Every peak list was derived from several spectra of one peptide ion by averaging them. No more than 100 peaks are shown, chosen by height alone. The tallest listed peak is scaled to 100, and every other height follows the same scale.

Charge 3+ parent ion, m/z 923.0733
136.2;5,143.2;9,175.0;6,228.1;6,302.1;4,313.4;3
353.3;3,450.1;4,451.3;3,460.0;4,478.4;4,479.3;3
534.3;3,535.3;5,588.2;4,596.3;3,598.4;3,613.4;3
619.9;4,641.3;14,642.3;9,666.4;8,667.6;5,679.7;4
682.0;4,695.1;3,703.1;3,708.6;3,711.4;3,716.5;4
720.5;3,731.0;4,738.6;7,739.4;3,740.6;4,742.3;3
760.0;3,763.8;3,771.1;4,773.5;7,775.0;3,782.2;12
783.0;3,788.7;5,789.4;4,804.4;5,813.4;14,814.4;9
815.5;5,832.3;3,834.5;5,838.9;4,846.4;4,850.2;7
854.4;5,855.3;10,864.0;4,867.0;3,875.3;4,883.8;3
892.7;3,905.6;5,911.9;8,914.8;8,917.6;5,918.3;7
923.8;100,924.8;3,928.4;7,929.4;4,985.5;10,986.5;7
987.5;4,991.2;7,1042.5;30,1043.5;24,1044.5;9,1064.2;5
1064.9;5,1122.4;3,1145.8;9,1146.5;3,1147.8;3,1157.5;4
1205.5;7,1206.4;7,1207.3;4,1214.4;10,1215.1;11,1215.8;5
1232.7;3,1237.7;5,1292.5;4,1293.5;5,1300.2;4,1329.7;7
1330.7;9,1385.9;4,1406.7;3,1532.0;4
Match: AVGLHYFSKGN[+0.9840]GENSYGGN[+0.9840]GDMTYAR - confident
Mods: deamidation on N11 and deamidation on N19
Formula: C119H171N33O42S
Intensity explained: 27%
From protein: Outer membrane porin F (ompF, P02931)
Organism: Escherichia coli
Order taken from the database: A1-L4, Y6-G12, G20-A25
Marked peaks:
- 1042.5: y10
- 813.4: y7
- 641.3: y5 or b6
- 782.2: b15 2+
- 1214.4: y22 2+
- 985.5: y9
- 143.2: a2
- 814.4: y7 isotope
- 1145.8: y21 2+
- 1205.5: y11
- 928.4: y8
- 1206.4: y11 isotope
- 738.6: b14 2+
- 175.0: y1
- 136.2: immonium Y
- 1292.5: y12
- 478.4: b5
- 929.4: y8 isotope
- 1157.5: b11-H2O
- 1232.7: b12
- 1406.7: y13

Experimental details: Sample: Escherichia coli. The spectra were recorded with HCD fragmentation. The fragment scans are low resolution (about ±0.5 m/z).